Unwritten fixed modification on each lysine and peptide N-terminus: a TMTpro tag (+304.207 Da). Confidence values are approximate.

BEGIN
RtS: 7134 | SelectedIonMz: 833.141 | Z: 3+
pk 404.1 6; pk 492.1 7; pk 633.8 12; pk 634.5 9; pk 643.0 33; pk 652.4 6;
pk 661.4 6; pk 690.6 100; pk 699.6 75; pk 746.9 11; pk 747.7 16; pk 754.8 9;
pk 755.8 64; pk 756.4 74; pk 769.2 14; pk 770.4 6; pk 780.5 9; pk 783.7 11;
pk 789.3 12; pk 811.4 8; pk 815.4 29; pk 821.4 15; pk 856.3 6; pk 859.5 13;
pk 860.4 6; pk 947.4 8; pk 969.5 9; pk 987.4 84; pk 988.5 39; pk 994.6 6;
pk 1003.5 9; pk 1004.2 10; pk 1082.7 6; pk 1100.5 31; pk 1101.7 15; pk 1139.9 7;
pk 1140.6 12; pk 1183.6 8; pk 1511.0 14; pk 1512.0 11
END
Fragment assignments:
492.1 → y5
987.4 → y10
1100.5 → y11 +L
404.1 → b1 +V
661.4 → b4 +IGS
859.5 → b6 +PT
643.0 → b10^2
699.6 → b11^2 +L
1511.0 → b12 +L
756.4 → b12^2
947.4 → b16^2
1003.5 → b17^2 +L
1140.6 → b20^2 +SGE
815.4 → y8-H2O
969.5 → y10-H2O
1082.7 → y11-H2O
690.6 → b11-H2O^2
746.9 → b12-H2O^2
994.6 → b17-H2O^2
860.4 → b6 isotope
988.5 → y10 isotope
1101.7 → y11 isotope
1512.0 → b12 isotope
Match: VIGSPTPLNTLLPGDLLSGESI
Match confidence: strong, 90%
PTMs: only the fixed ones
Elemental formula: C106[13C]7H190N24[15N]2O36
Intensity explained: 73%
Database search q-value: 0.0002
Source protein: Trinucleotide repeat-containing gene 6C protein (Tnrc6c, Q3UHC0)
Protein positions: 1669-1690
Observed mass: 2496.401 Da
Order not fixed by the main ion series: I2-S4, P5-T6, P7-T10, P13-L16, S18-E20, S21-I22

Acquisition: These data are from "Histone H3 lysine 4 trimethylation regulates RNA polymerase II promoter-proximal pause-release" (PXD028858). The sample is from Mus musculus. Cell lysates immunoprecipitated with anti-RNAPII (8WG16) or IgG, on-bead trypsin/LysC digestion, TMTpro labelling, pooled, high-pH reversed-phase fractionation into 4 fractions plus unfractionated; nanoAcquity LC on Orbitrap Fusion Lumos. Recorded for this sample: strain: E14 embryonic stem cells, DPY30-mAID; material: cells; extract: immunoprecipitate; mixed conditions: vehicle (DMSO) 0 h and auxin 8 h; anti-RNA polymerase II and IgG control pull-downs. Cleavage enzyme: trypsin. Mass spectrometer: Orbitrap Fusion Lumos. Fragmentation method: CID. Fragments were measured at unit resolution, so match them within 0.5 m/z.